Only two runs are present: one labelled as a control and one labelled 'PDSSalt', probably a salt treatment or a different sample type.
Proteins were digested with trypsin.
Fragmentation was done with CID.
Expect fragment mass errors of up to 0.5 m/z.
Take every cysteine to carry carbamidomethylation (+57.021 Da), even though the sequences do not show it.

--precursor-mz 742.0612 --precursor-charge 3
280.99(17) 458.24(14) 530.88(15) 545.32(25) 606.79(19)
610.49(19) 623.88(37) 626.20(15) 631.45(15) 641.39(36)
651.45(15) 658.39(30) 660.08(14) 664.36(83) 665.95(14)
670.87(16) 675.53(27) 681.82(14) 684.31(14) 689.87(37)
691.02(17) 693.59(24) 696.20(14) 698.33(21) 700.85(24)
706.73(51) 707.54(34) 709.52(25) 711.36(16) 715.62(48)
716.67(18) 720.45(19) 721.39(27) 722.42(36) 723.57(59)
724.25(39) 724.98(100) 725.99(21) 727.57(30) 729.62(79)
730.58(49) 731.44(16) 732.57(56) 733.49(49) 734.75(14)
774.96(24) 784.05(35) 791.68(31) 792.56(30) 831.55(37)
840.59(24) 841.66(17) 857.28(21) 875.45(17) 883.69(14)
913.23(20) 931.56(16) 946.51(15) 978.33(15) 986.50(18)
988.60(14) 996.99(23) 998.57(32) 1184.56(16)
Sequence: SLHAISGTPNPYEQAISIIGR (0.90)
Molecular formula: C98H158N28O31 | Theoretical neutral mass: 2223.1648 Da | Explained intensity: 24% | Observed mass: 2223.162 Da | Residues whose order the peaks leave open: S1-N10, P11-Y12, Q14-A15, G20-R21
Peak annotations:
458.24 y4
545.32 y5
658.39 y6
986.50 y9
623.88 y11 2+
978.33 b10
684.31 b13 2+
784.05 b15 2+
996.99 b19 2+
711.36 y7-H2O
774.96 b15-H2O 2+
831.55 b16-H2O 2+
931.56 b18-H2O 2+
675.53 b13-H2O 2+ or y19 3+
729.62 y13 2+ or y7
840.59 b16 2+ or y8-NH3